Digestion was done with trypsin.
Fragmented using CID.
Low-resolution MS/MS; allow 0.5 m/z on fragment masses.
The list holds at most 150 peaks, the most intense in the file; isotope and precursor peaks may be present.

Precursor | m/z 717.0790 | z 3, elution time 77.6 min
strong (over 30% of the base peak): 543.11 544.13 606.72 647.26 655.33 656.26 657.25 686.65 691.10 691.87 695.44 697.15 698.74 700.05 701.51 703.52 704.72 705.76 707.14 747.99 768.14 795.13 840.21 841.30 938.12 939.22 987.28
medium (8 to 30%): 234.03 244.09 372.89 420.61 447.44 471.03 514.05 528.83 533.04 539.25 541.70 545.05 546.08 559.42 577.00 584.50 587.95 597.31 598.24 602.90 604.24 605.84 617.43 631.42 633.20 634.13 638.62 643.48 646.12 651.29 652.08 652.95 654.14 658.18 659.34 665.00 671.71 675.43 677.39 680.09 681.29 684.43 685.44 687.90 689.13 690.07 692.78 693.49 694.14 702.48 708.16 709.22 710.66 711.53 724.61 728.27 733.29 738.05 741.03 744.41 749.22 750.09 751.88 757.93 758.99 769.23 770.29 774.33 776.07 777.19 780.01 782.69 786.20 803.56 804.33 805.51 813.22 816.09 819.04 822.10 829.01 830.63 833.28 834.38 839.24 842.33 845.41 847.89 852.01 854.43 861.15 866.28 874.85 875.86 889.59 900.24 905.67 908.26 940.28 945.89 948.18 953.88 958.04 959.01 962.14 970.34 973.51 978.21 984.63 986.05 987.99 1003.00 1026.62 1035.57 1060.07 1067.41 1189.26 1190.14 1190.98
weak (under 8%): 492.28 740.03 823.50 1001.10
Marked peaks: 234.03 [y2] | 541.70 [y10(2+)] | 543.11 [y5] | 544.13 [y5 iso1] | 598.24 [b12(2+)] | 606.72 [y11(2+)] | 655.33 [b13(2+) or b7] | 656.26 [y6] | 657.25 [y6 iso1] | 691.10 [y13(2+)] | 703.52 [b14(2+)] | 747.99 [y14(2+)] | 768.14 [b8] | 769.23 [b8 iso1] | 804.33 [y15(2+) or b16(2+)] | 823.50 [y8-17] | 839.24 [b9] | 840.21 [y8] | 841.30 [y8 iso1] | 847.89 [y16(2+)] | 1067.41 [b11]
What it could be:
#1 LGGLNSLLAVEQNPSIPLVSK [0.99]
Mass error: -0.1 ppm
Explained intensity: 28%
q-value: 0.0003
Neutral mass: 2148.215 Da